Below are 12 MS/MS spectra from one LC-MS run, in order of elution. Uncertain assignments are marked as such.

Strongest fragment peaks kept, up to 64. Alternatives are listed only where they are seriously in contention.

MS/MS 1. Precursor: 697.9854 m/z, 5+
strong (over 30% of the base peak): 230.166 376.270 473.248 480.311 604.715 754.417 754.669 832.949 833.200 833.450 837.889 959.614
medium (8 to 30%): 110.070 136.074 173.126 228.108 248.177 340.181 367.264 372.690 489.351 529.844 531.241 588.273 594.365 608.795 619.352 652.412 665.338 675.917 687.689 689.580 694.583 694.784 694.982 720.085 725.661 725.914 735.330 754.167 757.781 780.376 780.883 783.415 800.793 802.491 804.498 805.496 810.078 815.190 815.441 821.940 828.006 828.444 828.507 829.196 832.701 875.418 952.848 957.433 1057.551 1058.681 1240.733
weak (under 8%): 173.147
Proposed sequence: [TMT6plex]-QDN[Deamidated]RETIELTEDGK[TMT6plex]PLEVPEK[TMT6plex]K[TMT6plex]
Confidence: 0.98
PTMs: a TMT 6/10/11-plex tag on the N-terminus, deamidation on N3, a TMT 6/10/11-plex tag on K14, a TMT 6/10/11-plex tag on K21 and a TMT 6/10/11-plex tag on K22 | Calculated monoisotopic mass: 3484.9436 Da | Precursor mass error: -15.2 ppm | Backbone bonds with an ion: 12 of 21 | Species: Mus musculus | Observed mass: 3484.891 Da
Fragment ions: 376.27 (y1) | 367.26 (y2++) | 959.61 (y4) | 480.31 (y4++) | 1058.68 (y5) | 529.84 (y5++) | 594.37 (y6++) | 604.72 (y10+++) | 473.25 (b2) | 588.27 (b3) | 372.69 (b4++) | 608.80 (b8++) | 665.34 (b9++) | 780.38 (b11++) | 837.89 (b12++) | 810.08 (b17+++) | 957.43 (b6-NH3) | 694.58 (parent-NH3^5) | 340.18 (internal PLE) | 230.17 (tag ion) | 694.78 (parent-NH3^5 iso1) | 694.98 (parent-NH3^5 iso2) | 780.88 (b11++ iso1)

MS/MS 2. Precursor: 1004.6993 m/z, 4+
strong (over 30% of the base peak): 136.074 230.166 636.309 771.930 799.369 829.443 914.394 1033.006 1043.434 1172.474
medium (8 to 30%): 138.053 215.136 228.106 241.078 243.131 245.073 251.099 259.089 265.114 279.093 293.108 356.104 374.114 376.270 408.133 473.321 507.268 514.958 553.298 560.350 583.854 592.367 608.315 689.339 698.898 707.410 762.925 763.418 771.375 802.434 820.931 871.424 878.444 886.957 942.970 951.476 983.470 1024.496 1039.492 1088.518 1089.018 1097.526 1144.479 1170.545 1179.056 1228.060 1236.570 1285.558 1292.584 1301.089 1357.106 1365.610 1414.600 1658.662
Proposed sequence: [TMT6plex]-YNEYDEELEEDYEYEDDETEGEIRVRPK[TMT6plex] with an M+1 precursor
Confidence: 0.99
PTMs: a TMT 6/10/11-plex tag on the N-terminus and a TMT 6/10/11-plex tag on K28 | Calculated monoisotopic mass: 4013.8220 Da | Backbone bonds with an ion: 20 of 27 | Species: Mus musculus | Observed mass: 4014.768 Da (M+1 peak)
Fragment ions: 376.27 (y1) | 473.32 (y2) | 592.37 (y8++) | 707.41 (y10++) | 771.93 (y11++) | 514.96 (y11+++) | 829.44 (y12++) | 553.30 (y12+++) | 886.96 (y13++) | 951.48 (y14++) | 1033.01 (y15++) | 1097.53 (y16++) | 1179.06 (y17++) | 1236.57 (y18++) | 1301.09 (y19++) | 1365.61 (y20++) | 507.27 (b2) | 636.31 (b3) | 799.37 (b4) | 914.39 (b5) | 1043.43 (b6) | 1172.47 (b7) | 1285.56 (b8) | 1414.60 (b9) | 1658.66 (b11) | 583.85 (y8-NH3++) | 698.90 (y10-NH3++) | 762.93 (y11-H2O++) | 763.42 (y11-NH3++) | 820.93 (y12-NH3++) | 878.44 (y13-NH3++) | 942.97 (y14-NH3++) | 1024.50 (y15-NH3++) | 1088.52 (y16-H2O++) | 1089.02 (y16-NH3++) | 1170.55 (y17-NH3++) | 1228.06 (y18-NH3++) | 1292.58 (y19-NH3++) | 1357.11 (y20-NH3++) | 608.32 (a3) | 771.38 (a4) | 1144.48 (a7) | 215.14 (internal EL-CO) | 241.08 (internal EE-H2O) | 243.13 (internal EL) | 245.07 (internal DE) | 251.10 (internal YD-CO) | 259.09 (internal EE) | 265.11 (internal EY-CO) | 279.09 (internal YD) | 293.11 (internal EY) | 356.10 (internal DEE-H2O) | 374.11 (internal DEE) | 408.13 (internal EYD) | 136.07 (immonium Y) | 230.17 (tag ion)

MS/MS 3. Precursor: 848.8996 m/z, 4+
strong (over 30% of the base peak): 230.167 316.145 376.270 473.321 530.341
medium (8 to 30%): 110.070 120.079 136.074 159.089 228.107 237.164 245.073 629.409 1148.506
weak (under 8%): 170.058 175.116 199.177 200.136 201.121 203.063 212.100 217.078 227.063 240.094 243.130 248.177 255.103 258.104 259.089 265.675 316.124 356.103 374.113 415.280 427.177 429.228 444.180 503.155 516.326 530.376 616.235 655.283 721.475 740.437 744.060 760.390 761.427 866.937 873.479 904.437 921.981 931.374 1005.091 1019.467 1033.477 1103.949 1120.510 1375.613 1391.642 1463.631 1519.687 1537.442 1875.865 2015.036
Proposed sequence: SDLIEDEELEDTGK[TMT6plex]GSEDEWEQVGPK[TMT6plex]
Confidence: 0.90
PTMs: a TMT 6/10/11-plex tag on K14 and a TMT 6/10/11-plex tag on K26 | Calculated monoisotopic mass: 3391.6197 Da | Precursor mass error: -14.8 ppm | Backbone bonds with an ion: 8 of 25 | Species: Mus musculus | Observed mass: 3391.569 Da
Fragment ions: 376.27 (y1) | 473.32 (y2) | 237.16 (y2++) | 530.34 (y3) | 265.68 (y3++) | 629.41 (y4) | 203.06 (b2) | 316.15 (b3) | 429.23 (b4) | 931.37 (b8) | 740.44 (y5-NH3) | 655.28 (b6-H2O) | 217.08 (internal DT) | 227.06 (internal ED-H2O) | 240.09 (internal EQ-H2O) | 243.13 (internal IE) | 245.07 (internal ED) | 258.10 (internal EQ) | 259.09 (internal EE) | 316.12 (internal EW) | 356.10 (internal EDE-H2O) | 374.11 (internal EDE) | 415.28 (internal GK[TMT6plex]) | 444.18 (internal WEQ) | 503.16 (internal EDEE) | 516.33 (internal TGK[TMT6plex]) | 159.09 (immonium W) | 230.17 (tag ion)

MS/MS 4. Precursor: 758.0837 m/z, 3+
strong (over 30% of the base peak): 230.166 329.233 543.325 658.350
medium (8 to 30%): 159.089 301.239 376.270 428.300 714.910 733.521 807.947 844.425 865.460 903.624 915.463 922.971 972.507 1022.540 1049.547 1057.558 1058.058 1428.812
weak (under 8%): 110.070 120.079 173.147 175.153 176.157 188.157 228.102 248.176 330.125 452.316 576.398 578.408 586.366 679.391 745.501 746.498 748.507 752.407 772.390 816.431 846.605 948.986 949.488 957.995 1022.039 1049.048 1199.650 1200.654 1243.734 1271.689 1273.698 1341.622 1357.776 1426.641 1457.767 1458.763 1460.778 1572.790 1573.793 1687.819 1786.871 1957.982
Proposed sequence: [TMT6plex]-VVDDWAND[Dehydrated]GWGLK[TMT6plex]K[TMT6plex]
Confidence: 0.85
PTMs: a TMT 6/10/11-plex tag on the N-terminus, dehydration on D8, a TMT 6/10/11-plex tag on K13 and a TMT 6/10/11-plex tag on K14 | Calculated monoisotopic mass: 2271.2620 Da | Precursor mass error: -14.4 ppm | Backbone bonds with an ion: 11 of 13 | Species: Mus musculus | Observed mass: 2271.229 Da
Fragment ions: 376.27 (y1) | 733.52 (y2) | 846.61 (y3) | 903.62 (y4) | 452.32 (y4++) | 1243.73 (y7) | 1357.78 (y8) | 679.39 (y8++) | 1428.81 (y9) | 714.91 (y9++) | 807.95 (y10++) | 865.46 (y11++) | 922.97 (y12++) | 972.51 (y13++) | 329.23 (b1) | 428.30 (b2) | 543.33 (b3) | 658.35 (b4) | 844.43 (b5) | 915.46 (b6) | 1426.64 (b11) | 948.99 (b13++) | 301.24 (a1) | 816.43 (a5) | 752.41 (parent-NH3+++) | 330.13 (internal VDD) | 159.09 (immonium W) | 230.17 (tag ion) | 949.49 (b13++ iso1)

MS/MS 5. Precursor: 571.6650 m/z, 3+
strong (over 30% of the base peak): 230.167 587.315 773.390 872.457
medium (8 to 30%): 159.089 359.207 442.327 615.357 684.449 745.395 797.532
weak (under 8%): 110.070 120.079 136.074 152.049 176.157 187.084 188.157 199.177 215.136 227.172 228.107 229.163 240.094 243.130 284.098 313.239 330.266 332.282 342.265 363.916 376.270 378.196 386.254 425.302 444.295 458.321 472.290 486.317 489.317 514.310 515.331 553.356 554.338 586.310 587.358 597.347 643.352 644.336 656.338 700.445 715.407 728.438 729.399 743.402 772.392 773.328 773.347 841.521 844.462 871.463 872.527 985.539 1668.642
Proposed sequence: [TMT6plex]-EIDWVLLE[Dehydrated]QK[TMT6plex]
Confidence: 0.85
PTMs: a TMT 6/10/11-plex tag on the N-terminus, dehydration on E8 and a TMT 6/10/11-plex tag on K10 | Calculated monoisotopic mass: 1711.9915 Da | Precursor mass error: -10.7 ppm | Backbone bonds with an ion: 8 of 9 | Species: Mus musculus | Observed mass: 1711.973 Da
Fragment ions: 376.27 (y1) | 615.36 (y3) | 728.44 (y4) | 841.52 (y5) | 359.21 (b1) | 472.29 (b2) | 587.32 (b3) | 773.39 (b4) | 872.46 (b5) | 985.54 (b6) | 486.32 (y2-H2O) | 597.35 (y3-H2O) | 444.30 (a2) | 745.40 (a4) | 844.46 (a5) | 199.18 (internal LL-CO) | 227.17 (internal LL) | 240.09 (internal E[Dehydrated]Q) | 159.09 (immonium W) | 230.17 (tag ion)

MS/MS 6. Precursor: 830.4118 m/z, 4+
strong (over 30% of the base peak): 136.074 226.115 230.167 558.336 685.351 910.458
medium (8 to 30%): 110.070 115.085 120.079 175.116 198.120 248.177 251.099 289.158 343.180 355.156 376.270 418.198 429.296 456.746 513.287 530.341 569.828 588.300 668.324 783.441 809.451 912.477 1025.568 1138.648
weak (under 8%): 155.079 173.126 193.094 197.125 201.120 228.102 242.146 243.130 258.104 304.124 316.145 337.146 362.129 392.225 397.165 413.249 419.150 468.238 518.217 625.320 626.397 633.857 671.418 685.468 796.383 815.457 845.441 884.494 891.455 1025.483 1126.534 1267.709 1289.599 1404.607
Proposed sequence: K[TMT6plex]AEPQELLQLDGYTVDYTDPQPGLEGGR
Confidence: 0.90
Lower-ranked matches: [TMT6plex]-KAEPQELLQLDGYTVDYTDPQPGLEGGR, 0.10
PTMs: a TMT 6/10/11-plex tag on K1 | Calculated monoisotopic mass: 3317.6619 Da | Precursor mass error: -13.2 ppm | Backbone bonds with an ion: 17 of 27 | Species: Mus musculus | Observed mass: 3317.618 Da
Fragment ions for the leading candidate: 175.12 (y1) | 289.16 (y3) | 418.20 (y4) | 588.30 (y6) | 685.35 (y7) | 343.18 (y7++) | 910.46 (y9) | 1025.48 (y10) | 1126.53 (y11) | 1289.60 (y12) | 1404.61 (y13) | 429.30 (b2) | 558.34 (b3) | 783.44 (b5) | 392.23 (b5++) | 912.48 (b6) | 456.75 (b6++) | 1025.57 (b7) | 513.29 (b7++) | 1138.65 (b8) | 569.83 (b8++) | 633.86 (b9++) | 668.32 (y7-NH3) | 796.38 (y8-NH3) | 530.34 (a3) | 884.49 (a6) | 155.08 (internal PG) | 173.13 (internal TV-CO) | 198.12 (internal PQ-CO) | 201.12 (internal TV) | 226.12 (internal PQ) | 242.15 (internal LQ) | 243.13 (internal EL) | 258.10 (internal QE) | 316.15 (internal TVD) | 337.15 (internal EPQ-H2O) | 355.16 (internal EPQ) | 468.24 (internal PQEL) | 136.07 (immonium Y) | 230.17 (tag ion)

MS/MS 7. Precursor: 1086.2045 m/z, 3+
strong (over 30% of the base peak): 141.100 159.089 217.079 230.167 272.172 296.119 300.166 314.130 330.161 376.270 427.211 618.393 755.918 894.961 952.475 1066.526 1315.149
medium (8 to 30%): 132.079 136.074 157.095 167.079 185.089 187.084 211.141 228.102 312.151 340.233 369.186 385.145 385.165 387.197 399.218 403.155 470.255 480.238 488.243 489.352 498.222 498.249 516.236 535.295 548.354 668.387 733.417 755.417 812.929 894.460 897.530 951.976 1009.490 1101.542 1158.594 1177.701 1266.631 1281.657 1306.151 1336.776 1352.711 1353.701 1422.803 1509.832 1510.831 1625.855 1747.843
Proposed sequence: LWSEIPSEIAIDDYDSSGTSK[TMT6plex]DEIK[TMT6plex]
Confidence: 0.99
PTMs: a TMT 6/10/11-plex tag on K21 and a TMT 6/10/11-plex tag on K25 | Calculated monoisotopic mass: 3255.6440 Da | Precursor mass error: -16.1 ppm | Backbone bonds with an ion: 16 of 24 | Species: Mus musculus | Observed mass: 3255.592 Da
Fragment ions: 376.27 (y1) | 489.35 (y2) | 618.39 (y3) | 733.42 (y4) | 1177.70 (y6) | 668.39 (y8++) | 1422.80 (y9) | 1509.83 (y10) | 755.42 (y10++) | 812.93 (y11++) | 894.46 (y12++) | 951.98 (y13++) | 1009.49 (y14++) | 1101.54 (y16++) | 300.17 (b2) | 387.20 (b3) | 516.24 (b4) | 369.19 (b3-H2O) | 498.22 (b4-H2O) | 272.17 (a2) | 488.24 (a4) | 296.12 (internal PSE-H2O) | 312.15 (internal SEI-H2O) | 314.13 (internal PSE) | 330.16 (internal SEI) | 385.15 (internal WSE-H2O) | 403.16 (internal WSE) | 427.21 (internal SEIP) | 498.25 (internal PSEIA) | 136.07 (immonium Y) | 159.09 (immonium W) | 230.17 (tag ion) | 894.96 (y12++ iso1) | 952.48 (y13++ iso1) | 1510.83 (y10 iso1)

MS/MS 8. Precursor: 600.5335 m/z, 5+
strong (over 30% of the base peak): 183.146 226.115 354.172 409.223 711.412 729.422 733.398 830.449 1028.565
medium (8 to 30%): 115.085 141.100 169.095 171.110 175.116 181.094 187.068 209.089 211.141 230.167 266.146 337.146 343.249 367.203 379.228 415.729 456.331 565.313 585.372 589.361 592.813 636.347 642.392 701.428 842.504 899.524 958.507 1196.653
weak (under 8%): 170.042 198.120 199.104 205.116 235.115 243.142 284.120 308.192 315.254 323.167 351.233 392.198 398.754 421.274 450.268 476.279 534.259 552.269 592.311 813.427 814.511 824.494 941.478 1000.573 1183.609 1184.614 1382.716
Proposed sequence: [TMT6plex]-LLEGSLGEPAPLPLPTPQQPPAGVPHR with an M+1 precursor
Confidence: 0.99
PTMs: a TMT 6/10/11-plex tag on the N-terminus | Calculated monoisotopic mass: 2996.6650 Da | Backbone bonds with an ion: 17 of 26 | Species: Mus musculus | Observed mass: 2997.631 Da (M+1 peak)
Fragment ions: 175.12 (y1) | 409.22 (y3) | 205.12 (y3++) | 565.31 (y5) | 636.35 (y6) | 733.40 (y7) | 367.20 (y7++) | 830.45 (y8) | 415.73 (y8++) | 958.51 (y9) | 1183.61 (y11) | 592.31 (y11++) | 343.25 (b1) | 456.33 (b2) | 585.37 (b3) | 642.39 (b4) | 729.42 (b5) | 842.50 (b6) | 899.52 (b7) | 1028.57 (b8) | 1196.65 (b10) | 392.20 (y3-NH3) | 813.43 (y8-NH3) | 941.48 (y9-NH3) | 711.41 (b5-H2O) | 824.49 (b6-H2O) | 315.25 (a1) | 701.43 (a5) | 814.51 (a6) | 1000.57 (a8) | 141.10 (internal PA-CO) | 169.10 (internal PA) | 171.11 (internal LG) | 181.09 (internal PT-H2O) | 183.15 (internal PL-CO) | 187.07 (internal EG) | 198.12 (internal PQ-CO) | 199.10 (internal PT) | 211.14 (internal PL) | 226.12 (internal PQ) | 235.12 (internal PH) | 266.15 (internal PAP) | 284.12 (internal GEP) | 308.19 (internal PLP) | 323.17 (internal QPP) | 354.17 (internal PQQ) | 379.23 (internal PAPL) | 421.27 (internal PLPL) | 476.28 (internal PAPLP) | 552.27 (internal PTPQQ) | 589.36 (internal PAPLPL) | 230.17 (tag ion) | 592.81 (y11++ iso1) | 1184.61 (y11 iso1)

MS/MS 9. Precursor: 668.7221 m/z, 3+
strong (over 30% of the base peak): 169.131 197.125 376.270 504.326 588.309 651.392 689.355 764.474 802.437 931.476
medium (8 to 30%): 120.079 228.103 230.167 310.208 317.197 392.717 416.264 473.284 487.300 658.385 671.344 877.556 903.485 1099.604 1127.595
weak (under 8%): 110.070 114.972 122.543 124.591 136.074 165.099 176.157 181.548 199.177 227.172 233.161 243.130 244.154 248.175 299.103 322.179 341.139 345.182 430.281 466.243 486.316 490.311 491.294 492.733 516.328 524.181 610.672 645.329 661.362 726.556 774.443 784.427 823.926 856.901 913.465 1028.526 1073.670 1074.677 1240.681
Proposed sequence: [TMT6plex]-SVGN[Deamidated]TIEPVILFQK[TMT6plex]
Confidence: 0.99
PTMs: a TMT 6/10/11-plex tag on the N-terminus, deamidation on N4 and a TMT 6/10/11-plex tag on K14 | Calculated monoisotopic mass: 2003.1709 Da | Precursor mass error: -13.2 ppm | Backbone bonds with an ion: 13 of 13 | Species: Mus musculus | Observed mass: 2003.144 Da
Fragment ions: 376.27 (y1) | 504.33 (y2) | 651.39 (y3) | 764.47 (y4) | 877.56 (y5) | 1073.67 (y7) | 317.20 (b1) | 416.26 (b2) | 473.28 (b3) | 588.31 (b4) | 689.36 (b5) | 802.44 (b6) | 931.48 (b7) | 1028.53 (b8) | 1127.60 (b9) | 1240.68 (b10) | 486.32 (y2-H2O) | 487.30 (y2-NH3) | 244.15 (y2-NH3++) | 671.34 (b5-H2O) | 784.43 (b6-H2O) | 913.47 (b7-H2O) | 661.36 (a5) | 774.44 (a6) | 903.49 (a7) | 1099.60 (a9) | 169.13 (internal PV-CO) | 197.13 (internal PV) | 199.18 (internal IL-CO) | 227.17 (internal IL) | 243.13 (internal IE) | 310.21 (internal PVI) | 120.08 (immonium F) | 230.17 (tag ion) | 1074.68 (y7 iso1)

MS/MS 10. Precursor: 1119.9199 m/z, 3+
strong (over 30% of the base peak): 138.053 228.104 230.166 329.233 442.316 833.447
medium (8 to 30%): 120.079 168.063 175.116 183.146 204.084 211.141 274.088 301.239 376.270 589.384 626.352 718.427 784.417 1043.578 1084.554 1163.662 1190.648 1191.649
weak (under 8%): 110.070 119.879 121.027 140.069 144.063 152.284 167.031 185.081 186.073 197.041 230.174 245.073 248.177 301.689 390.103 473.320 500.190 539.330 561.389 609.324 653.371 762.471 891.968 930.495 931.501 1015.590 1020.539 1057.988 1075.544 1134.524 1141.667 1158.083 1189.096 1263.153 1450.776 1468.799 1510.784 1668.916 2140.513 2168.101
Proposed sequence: [TMT6plex]-VLFEDPLFPATDDSLYYK[TMT6plex]GTPGPTVR with an M+1 precursor
Confidence: 0.99
PTMs: a TMT 6/10/11-plex tag on the N-terminus and a TMT 6/10/11-plex tag on K18 | Calculated monoisotopic mass: 3355.7746 Da | Backbone bonds with an ion: 13 of 25 | Species: Mus musculus | Observed mass: 3356.738 Da (M+1 peak)
Fragment ions: 175.12 (y1) | 626.35 (y6) | 784.42 (y8) | 1141.67 (y9) | 891.97 (y14++) | 329.23 (b1) | 442.32 (b2) | 589.38 (b3) | 718.43 (b4) | 833.45 (b5) | 930.50 (b6) | 1043.58 (b7) | 1190.65 (b8) | 609.32 (y6-NH3) | 1450.78 (y11-NH3) | 1075.54 (y18-NH3++) | 301.24 (a1) | 561.39 (a3) | 1015.59 (a7) | 183.15 (internal PL-CO) | 211.14 (internal PL) | 245.07 (internal ED) | 500.19 (internal PATDD) | 120.08 (immonium F) | 230.17 (tag ion) | 931.50 (b6 iso1) | 1191.65 (b8 iso1)

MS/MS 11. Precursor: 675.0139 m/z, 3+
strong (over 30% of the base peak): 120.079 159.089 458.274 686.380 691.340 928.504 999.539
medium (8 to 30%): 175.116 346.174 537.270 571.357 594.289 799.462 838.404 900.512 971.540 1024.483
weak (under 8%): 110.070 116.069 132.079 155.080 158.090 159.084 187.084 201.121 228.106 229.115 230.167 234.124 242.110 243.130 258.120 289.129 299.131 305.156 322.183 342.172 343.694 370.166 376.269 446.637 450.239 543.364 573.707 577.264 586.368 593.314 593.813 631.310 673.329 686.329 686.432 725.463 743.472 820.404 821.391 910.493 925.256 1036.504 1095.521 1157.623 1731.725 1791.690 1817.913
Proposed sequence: [TMT6plex]-K[Succinyl]LDLEAWFPGSGAFR
Confidence: 0.90
PTMs: a TMT 6/10/11-plex tag on the N-terminus and succinylation on K1 | Calculated monoisotopic mass: 2022.0414 Da | Precursor mass error: -10.6 ppm | Backbone bonds with an ion: 13 of 14 | Species: Mus musculus | Observed mass: 2022.020 Da
Fragment ions: 175.12 (y1) | 322.18 (y2) | 450.24 (y4) | 537.27 (y5) | 594.29 (y6) | 691.34 (y7) | 346.17 (y7++) | 838.40 (y8) | 1024.48 (y9) | 1095.52 (y10) | 458.27 (b1) | 571.36 (b2) | 686.38 (b3) | 343.69 (b3++) | 799.46 (b4) | 928.50 (b5) | 999.54 (b6) | 593.31 (b7++) | 158.09 (y1-NH3) | 305.16 (y2-NH3) | 577.26 (y6-NH3) | 673.33 (y7-H2O) | 820.40 (y8-H2O) | 910.49 (b5-H2O) | 543.36 (a2) | 900.51 (a5) | 971.54 (a6) | 155.08 (internal PG) | 201.12 (internal LD-CO) | 229.12 (internal LD) | 242.11 (internal PGS) | 243.13 (internal LE) | 258.12 (internal AW) | 299.13 (internal PGSG) | 370.17 (internal PGSGA) | 120.08 (immonium F) | 159.09 (immonium W) | 230.17 (tag ion) | 593.81 (b7++ iso1)

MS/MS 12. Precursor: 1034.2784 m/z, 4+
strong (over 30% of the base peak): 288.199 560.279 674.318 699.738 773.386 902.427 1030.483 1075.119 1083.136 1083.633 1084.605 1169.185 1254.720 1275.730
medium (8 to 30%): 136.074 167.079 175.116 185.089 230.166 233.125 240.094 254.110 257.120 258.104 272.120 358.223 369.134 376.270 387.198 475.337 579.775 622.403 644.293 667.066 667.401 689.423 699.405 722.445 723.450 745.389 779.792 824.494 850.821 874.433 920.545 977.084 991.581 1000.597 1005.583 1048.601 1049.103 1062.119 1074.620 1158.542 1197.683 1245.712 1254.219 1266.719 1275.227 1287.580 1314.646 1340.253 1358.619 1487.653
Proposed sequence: [TMT6plex]-QSDNVEQQEAEPSSLPS[Phospho]PLGLLSLLRPRPAPTELR
Confidence: 0.60
Lower-ranked matches: [TMT6plex]-QSDNVEQQEAEPSSLPSPLGLLS[Phospho]LLRPRPAPTELR, 0.15; [TMT6plex]-QSDNVEQQEAEPSSLPSPLGLLSLLRPRPAPT[Phospho]ELR, 0.05
Observed mass: 4133.084 Da
Fragment ions for the leading candidate: 175.12 (y1) | 288.20 (y2) | 667.07 (y18+++) | 358.22 (b1) | 560.28 (b3) | 674.32 (b4) | 773.39 (b5) | 902.43 (b6) | 1030.48 (b7) | 1158.54 (b8) | 1287.58 (b9) | 1358.62 (b10) | 1487.65 (b11) | 991.58 (y18-NH3++) | 1083.14 (y20-H3PO4++) | 1275.23 (y24-H3PO4++) | 745.39 (a5) | 874.43 (a6) | 167.08 (internal PS-H2O) | 185.09 (internal PS) | 240.09 (internal EQ-H2O) | 254.11 (internal PSS-H2O) | 257.12 (internal QQ) | 258.10 (internal EQ) | 272.12 (internal PSS) | 230.17 (tag ion) | 667.40 (y18+++ iso1) | 1083.63 (y20-H3PO4++ iso1) | 1275.73 (y24-H3PO4++ iso1)

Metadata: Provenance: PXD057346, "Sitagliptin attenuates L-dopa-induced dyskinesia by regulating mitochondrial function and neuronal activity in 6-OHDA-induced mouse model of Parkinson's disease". Sample from Mus musculus. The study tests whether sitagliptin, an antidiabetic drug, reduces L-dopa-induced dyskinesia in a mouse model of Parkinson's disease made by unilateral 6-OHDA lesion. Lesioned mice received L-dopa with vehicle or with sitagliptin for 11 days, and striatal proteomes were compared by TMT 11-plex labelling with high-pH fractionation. Conditions of this sample: run type: fraction series; material: striatum; mixed conditions: vehicle + L-dopa and sitagliptin + L-dopa; fraction: fraction 09. Proteins were subjected to digestion with trypsin. Peptides were fragmented with HCD and the spectra were recorded on Orbitrap Exploris 240.